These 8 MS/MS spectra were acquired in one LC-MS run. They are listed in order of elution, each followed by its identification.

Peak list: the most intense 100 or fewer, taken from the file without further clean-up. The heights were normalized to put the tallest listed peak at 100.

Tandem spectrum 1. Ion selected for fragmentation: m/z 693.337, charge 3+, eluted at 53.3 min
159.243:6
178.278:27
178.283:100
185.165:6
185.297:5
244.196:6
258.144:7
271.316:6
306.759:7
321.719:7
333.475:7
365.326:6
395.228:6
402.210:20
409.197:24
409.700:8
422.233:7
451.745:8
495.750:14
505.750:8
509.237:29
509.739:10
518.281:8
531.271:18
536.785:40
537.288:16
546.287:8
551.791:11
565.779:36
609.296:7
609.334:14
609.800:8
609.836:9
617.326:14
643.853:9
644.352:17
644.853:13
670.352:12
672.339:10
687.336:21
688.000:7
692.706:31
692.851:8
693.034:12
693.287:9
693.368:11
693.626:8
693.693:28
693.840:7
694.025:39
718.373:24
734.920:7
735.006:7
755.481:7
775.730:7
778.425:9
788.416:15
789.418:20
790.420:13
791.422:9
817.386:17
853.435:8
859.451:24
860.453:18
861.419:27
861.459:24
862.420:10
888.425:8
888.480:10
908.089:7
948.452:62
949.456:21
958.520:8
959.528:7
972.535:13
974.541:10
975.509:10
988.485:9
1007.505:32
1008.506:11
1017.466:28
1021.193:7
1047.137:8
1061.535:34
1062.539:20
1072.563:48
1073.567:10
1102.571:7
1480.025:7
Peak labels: y4 at 518.281; y7 +DDI at 861.419; y8 +S at 948.452; y9 +L at 1061.535; y9 2+ at 531.271; b6 at 670.352; b7 +M[Oxidation] at 817.386; b7 2+ at 409.197; b8 +A at 888.425; b9 +E at 1017.466; b9 2+ at 509.237; b10 2+ +L at 565.779; b11 2+ +S at 609.296; y2-H2O at 258.144; prec-H2O 3+ at 687.336; b7 2+ M+1 at 409.700; b9 2+ M+1 at 509.739; b11 2+ M+1 at 609.800; y7 M+1 at 862.420; y8 M+1 at 949.456; y9 M+1 at 1062.539
Possible peptides:
1) VRIDGEM[Oxidation]AELSDDIELEK | 90%
Protein: UvrABC system protein A (uvrA, O34863)

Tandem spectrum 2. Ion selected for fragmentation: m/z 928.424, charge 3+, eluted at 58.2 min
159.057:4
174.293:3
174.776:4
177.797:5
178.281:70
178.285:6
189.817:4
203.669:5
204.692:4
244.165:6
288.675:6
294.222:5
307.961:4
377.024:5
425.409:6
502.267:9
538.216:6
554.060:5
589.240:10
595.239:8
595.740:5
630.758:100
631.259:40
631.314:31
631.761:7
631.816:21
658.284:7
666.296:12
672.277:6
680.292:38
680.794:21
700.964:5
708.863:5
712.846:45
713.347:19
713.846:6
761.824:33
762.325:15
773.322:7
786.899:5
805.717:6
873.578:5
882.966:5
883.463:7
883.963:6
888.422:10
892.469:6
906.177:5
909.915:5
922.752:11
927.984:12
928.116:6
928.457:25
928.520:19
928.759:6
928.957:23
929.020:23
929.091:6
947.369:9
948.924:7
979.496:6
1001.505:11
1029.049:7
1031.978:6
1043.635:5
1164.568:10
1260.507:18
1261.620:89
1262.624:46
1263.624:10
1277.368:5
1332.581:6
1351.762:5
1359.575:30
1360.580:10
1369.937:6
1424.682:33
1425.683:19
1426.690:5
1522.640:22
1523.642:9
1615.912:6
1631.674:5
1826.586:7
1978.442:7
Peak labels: y2 +PK at 244.165; y7 at 888.422; y8 +L at 1001.505; y9 +Y at 1164.568; y10 +P at 1261.620; y10 2+ at 631.314; y11 +Y at 1424.682; y11 2+ at 712.846; b4 at 589.240; b6 +PS at 773.322; b7 +C[+71.0371] at 947.369; b9 2+ +GA at 538.216; b10 2+ +N at 595.239; b11 +A at 1260.507; b11 2+ at 630.758; b12 +V at 1359.575; b12 2+ at 680.292; b13 +Y at 1522.640; b13 2+ at 761.824; prec-NH3 3+ at 922.752; internal PYLQ at 502.267; b10 2+ M+1 at 595.740; b11 2+ M+1 at 631.259; b11 2+ M+2 at 631.761; y10 2+ M+1 at 631.816; b12 2+ M+1 at 680.794; y11 2+ M+1 at 713.347; y11 2+ M+2 at 713.846; b13 2+ M+1 at 762.325; y10 M+1 at 1262.624; y10 M+2 at 1263.624; b12 M+1 at 1360.580; y11 M+1 at 1425.683; y11 M+2 at 1426.690; b13 M+1 at 1523.642
Possible peptides:
1) REEC[+71.0371]PSC[+71.0371]GANAVYPYLQDWNTPK | 90%
Protein: Molybdopterin-synthase adenylyltransferase (moeB, O31702)

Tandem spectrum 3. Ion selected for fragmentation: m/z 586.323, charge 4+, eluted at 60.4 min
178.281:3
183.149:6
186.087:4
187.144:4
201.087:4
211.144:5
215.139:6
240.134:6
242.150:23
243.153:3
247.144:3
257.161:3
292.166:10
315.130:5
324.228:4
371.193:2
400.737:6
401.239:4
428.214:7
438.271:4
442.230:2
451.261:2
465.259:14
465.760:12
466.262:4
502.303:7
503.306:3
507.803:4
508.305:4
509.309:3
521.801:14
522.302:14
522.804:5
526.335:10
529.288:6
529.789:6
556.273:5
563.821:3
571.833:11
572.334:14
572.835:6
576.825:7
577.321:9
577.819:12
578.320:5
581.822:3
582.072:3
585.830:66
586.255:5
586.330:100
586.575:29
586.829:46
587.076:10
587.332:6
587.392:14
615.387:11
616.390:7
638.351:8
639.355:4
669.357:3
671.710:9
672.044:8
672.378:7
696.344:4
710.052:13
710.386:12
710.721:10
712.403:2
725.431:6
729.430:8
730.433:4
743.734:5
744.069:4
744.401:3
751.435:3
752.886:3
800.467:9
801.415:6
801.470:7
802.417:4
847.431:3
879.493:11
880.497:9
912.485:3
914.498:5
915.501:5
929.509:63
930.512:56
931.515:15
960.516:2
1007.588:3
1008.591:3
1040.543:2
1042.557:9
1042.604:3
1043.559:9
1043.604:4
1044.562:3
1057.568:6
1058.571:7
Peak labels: y5 at 526.335; y7 +AQ at 725.431; y19 3+ at 671.710; y20 3+ +D at 710.052; y21 3+ +T at 743.734; b2 +LT at 215.139; b13 2+ at 696.344; b14 2+ +I at 752.886; a2 at 187.144; prec-H2O 4+ at 581.822; prec-NH3 4+ at 582.072; y19 3+ M+1 at 672.044; y19 3+ M+2 at 672.378; y20 3+ M+1 at 710.386; y20 3+ M+2 at 710.721; y21 3+ M+1 at 744.069; y21 3+ M+2 at 744.401
Possible peptides:
1) LTDPNDLLHSGVEIIAQPPGKK | 90%
Protein: Chromosome partition protein Smc (smc, P51834)

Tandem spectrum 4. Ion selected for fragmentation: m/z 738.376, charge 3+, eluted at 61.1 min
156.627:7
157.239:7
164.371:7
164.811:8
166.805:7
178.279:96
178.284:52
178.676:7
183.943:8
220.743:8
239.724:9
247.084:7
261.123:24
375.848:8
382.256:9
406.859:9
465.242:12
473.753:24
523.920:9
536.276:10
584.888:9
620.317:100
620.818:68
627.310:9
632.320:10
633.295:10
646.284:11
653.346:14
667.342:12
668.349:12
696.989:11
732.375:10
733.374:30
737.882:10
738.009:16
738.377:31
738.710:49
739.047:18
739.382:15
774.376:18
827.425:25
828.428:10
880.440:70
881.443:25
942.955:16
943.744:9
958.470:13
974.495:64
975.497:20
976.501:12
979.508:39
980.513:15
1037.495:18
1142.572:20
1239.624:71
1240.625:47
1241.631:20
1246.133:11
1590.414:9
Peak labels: y5 at 632.320; y6 +T at 733.374; y7 +F at 880.440; y8 +V at 979.508; y9 +Y at 1142.572; y10 +P at 1239.624; y10 2+ at 620.317; y16 2+ at 942.955; b8 at 827.425; b9 +F at 974.495; b10 2+ +P at 536.276; b12 2+ +YV at 667.342; prec-H2O 3+ at 732.375; prec 3+ at 738.377; internal PY at 261.123; internal PTENGF at 646.284; y10 2+ M+1 at 620.818; prec 3+ M+1 at 738.710; prec 3+ M+2 at 739.047; prec 3+ M+3 at 739.382; b8 M+1 at 828.428; y7 M+1 at 881.443; b9 M+1 at 975.497; b9 M+2 at 976.501; y8 M+1 at 980.513; y10 M+1 at 1240.625; y10 M+2 at 1241.631
Possible peptides:
1) SLKPTENGFPYVFTDQELK | 90%
Protein: Carboxylesterase YbfK (ybfK, O31452)

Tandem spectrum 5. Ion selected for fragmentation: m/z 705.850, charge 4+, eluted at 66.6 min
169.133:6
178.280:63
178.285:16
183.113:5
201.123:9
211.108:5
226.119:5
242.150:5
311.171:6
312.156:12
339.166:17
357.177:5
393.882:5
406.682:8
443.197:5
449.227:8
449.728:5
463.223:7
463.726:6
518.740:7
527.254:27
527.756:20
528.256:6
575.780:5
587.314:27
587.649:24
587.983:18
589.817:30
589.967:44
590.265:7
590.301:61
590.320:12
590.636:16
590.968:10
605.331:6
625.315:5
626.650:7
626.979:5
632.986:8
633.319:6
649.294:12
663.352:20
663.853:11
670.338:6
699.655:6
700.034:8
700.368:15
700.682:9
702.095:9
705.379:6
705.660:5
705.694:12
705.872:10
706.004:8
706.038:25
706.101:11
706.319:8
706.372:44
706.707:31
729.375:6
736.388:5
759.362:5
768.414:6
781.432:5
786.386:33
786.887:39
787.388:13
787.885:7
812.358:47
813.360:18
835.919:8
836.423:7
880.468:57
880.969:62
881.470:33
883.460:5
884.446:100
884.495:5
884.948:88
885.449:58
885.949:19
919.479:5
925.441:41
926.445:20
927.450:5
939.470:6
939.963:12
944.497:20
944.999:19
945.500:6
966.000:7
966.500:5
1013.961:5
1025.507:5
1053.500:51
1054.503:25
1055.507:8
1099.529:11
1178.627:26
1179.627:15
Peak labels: y7 at 781.432; y11 at 1178.627; y11 2+ at 589.817; y12 2+ +F at 663.352; y14 2+ +DM at 786.386; y15 2+ +V at 835.919; y16 2+ +P at 884.446; y16 3+ at 589.967; b5 at 649.294; b6 +Y at 812.358; b6 2+ at 406.682; b7 +I at 925.441; b7 2+ at 463.223; b8 +Q at 1053.500; b8 2+ at 527.254; b9 2+ +P at 575.780; b10 2+ +V at 625.315; b19 3+ at 759.362; y17-H2O 2+ at 939.470; y17-NH3 2+ at 939.963; b8-NH3 2+ at 518.740; a8 at 1025.507; internal QP at 226.119; internal IQ at 242.150; internal PVD at 312.156; internal PVDM at 443.197; internal PVDMF at 590.265; b7 2+ M+1 at 463.726; b8 2+ M+1 at 527.756; b8 2+ M+2 at 528.256; y16 3+ M+1 at 590.301; y16 3+ M+2 at 590.636; y16 3+ M+3 at 590.968; y12 2+ M+1 at 663.853; y14 2+ M+1 at 786.887; y14 2+ M+2 at 787.388; y14 2+ M+3 at 787.885; b6 M+1 at 813.360; y15 2+ M+1 at 836.423; y16 2+ M+1 at 884.948; y16 2+ M+2 at 885.449; y16 2+ M+3 at 885.949; b7 M+1 at 926.445; b7 M+2 at 927.450; b8 M+1 at 1054.503; b8 M+2 at 1055.507; y11 M+1 at 1179.627
Possible peptides:
1) DYRVDYIQPVDMFPQTAHVEAVAR | 90%
Protein: Uncharacterized RNA methyltransferase YfjO (yfjO, O31545)

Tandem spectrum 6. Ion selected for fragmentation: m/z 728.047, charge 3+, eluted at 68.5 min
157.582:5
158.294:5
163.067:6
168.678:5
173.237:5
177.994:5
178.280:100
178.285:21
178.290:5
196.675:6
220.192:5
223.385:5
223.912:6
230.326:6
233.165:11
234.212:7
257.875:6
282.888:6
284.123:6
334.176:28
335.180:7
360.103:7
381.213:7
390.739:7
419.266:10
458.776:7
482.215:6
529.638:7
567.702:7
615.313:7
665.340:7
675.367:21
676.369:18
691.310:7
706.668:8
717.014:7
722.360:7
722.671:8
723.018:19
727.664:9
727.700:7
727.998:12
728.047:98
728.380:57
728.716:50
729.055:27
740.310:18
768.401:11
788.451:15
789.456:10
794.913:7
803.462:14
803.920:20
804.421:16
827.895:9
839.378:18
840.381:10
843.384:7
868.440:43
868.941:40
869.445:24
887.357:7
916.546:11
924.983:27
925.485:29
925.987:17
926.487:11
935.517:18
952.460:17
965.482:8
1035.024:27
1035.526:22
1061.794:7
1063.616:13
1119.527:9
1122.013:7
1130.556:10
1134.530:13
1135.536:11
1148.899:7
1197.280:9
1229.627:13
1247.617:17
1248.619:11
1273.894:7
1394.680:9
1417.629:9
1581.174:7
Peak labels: y7 at 803.462; y8 +I at 916.546; y8 2+ at 458.776; y9 +F at 1063.616; y13 2+ at 768.401; y14 2+ +A at 803.920; y15 2+ +E at 868.440; y16 2+ +I at 924.983; y18 2+ +GY at 1035.024; b3 +LGY at 334.176; b10 at 1119.527; y14-H2O 2+ at 794.913; prec 3+ at 728.047; internal DDE at 360.103; b3 M+1 at 335.180; prec 3+ M+1 at 728.380; prec 3+ M+2 at 728.716; prec 3+ M+3 at 729.055; y14 2+ M+1 at 804.421; y15 2+ M+1 at 868.941; y15 2+ M+2 at 869.445; y16 2+ M+1 at 925.485; y16 2+ M+2 at 925.987; y16 2+ M+3 at 926.487; y18 2+ M+1 at 1035.526
Possible peptides:
1) LGYIEADDELFISVQDVKK | 90%
Protein: Ribonuclease J2 (rnjB, O31760)
Probably mixed in: SDISLDKEELVLVSDDEFK, charge 3, m/z 727.70; its peaks: y6 at 740.310; y7 at 839.378; y8 at 952.460; b10 at 1130.556; b11 at 1229.627

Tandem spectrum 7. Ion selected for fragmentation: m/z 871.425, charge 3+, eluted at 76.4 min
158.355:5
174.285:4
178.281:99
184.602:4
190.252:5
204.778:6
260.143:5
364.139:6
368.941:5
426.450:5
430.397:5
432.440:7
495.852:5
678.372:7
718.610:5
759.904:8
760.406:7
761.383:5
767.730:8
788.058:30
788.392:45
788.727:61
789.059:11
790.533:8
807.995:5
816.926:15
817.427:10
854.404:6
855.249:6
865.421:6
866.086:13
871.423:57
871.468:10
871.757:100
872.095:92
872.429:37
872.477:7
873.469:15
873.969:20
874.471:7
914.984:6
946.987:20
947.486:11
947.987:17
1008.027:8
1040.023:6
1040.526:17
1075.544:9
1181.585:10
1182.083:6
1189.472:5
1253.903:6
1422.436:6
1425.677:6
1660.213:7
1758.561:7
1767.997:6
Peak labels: y13 2+ at 678.372; y14 2+ +Y at 759.904; y15 2+ +N at 816.926; y16 2+ +L at 873.469; y17 2+ +M[Oxidation] at 946.987; y18 2+ +W at 1040.023; y19 2+ +A at 1075.544; y21 2+ +PD at 1181.585; y21 3+ at 788.058; y17-CH4SO 2+ at 914.984; y18-CH4SO 2+ at 1008.027; prec-H2O 3+ at 865.421; prec 3+ at 871.423; y14 2+ M+1 at 760.406; y21 3+ M+1 at 788.392; y21 3+ M+2 at 788.727; y21 3+ M+3 at 789.059; y15 2+ M+1 at 817.427; prec 3+ M+1 at 871.757; prec 3+ M+2 at 872.095; prec 3+ M+3 at 872.429; y16 2+ M+1 at 873.969; y16 2+ M+2 at 874.471; y17 2+ M+1 at 947.486; y17 2+ M+2 at 947.987; y21 2+ M+1 at 1182.083
Possible peptides:
1) YSPDAWM[Oxidation]LNYSNPAAIVAEATRR | 90%
Protein: Maltose-6'-phosphate glucosidase (glvA, P54716)

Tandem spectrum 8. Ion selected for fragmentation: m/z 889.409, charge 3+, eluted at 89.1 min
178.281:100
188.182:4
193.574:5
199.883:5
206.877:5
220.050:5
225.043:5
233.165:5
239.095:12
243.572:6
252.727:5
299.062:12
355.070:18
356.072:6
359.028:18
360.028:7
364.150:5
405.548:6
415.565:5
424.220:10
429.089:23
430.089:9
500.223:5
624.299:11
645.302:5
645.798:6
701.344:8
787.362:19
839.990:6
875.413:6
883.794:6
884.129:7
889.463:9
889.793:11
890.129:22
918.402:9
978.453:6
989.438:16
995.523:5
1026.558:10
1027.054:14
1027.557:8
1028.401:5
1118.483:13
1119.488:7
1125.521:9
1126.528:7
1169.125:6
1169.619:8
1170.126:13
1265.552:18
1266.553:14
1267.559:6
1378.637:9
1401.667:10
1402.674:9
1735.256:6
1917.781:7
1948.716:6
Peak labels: y3 +YNK at 424.220; y5 +EA at 624.299; y6 +Y at 787.362; y7 +M at 918.402; y8 +A at 989.438; y9 +E at 1118.483; y10 +F at 1265.552; y11 +L at 1378.637; b6 at 701.344; b8 +YN at 978.453; b9 +F at 1125.521; b11 +YL at 1401.667; internal YEA at 364.150; y9 M+1 at 1119.488; b9 M+1 at 1126.528; y10 M+1 at 1266.553; y10 M+2 at 1267.559; b11 M+1 at 1402.674
Possible peptides:
1) TNDKLEYNFYLFEAMYEAYNK | 99%
Protein: Regulatory protein RapK (rapK, O34930)

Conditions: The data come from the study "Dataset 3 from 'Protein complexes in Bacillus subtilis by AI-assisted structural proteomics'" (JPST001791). The sample is from Bacillus subtilis subsp. subtilis str. 168. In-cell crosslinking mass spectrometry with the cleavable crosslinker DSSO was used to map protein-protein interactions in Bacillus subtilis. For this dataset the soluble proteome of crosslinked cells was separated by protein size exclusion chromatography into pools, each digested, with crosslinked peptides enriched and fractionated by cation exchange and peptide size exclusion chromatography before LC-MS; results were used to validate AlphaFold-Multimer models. Sample details: strain: 168; material: cells, soluble proteome; treatment: in-cell crosslinking with DSSO; extract: crosslinked peptides enriched by cation exchange and size exclusion chromatography. Protein cleavage by trypsin. The peptides were measured on Orbitrap Fusion Lumos.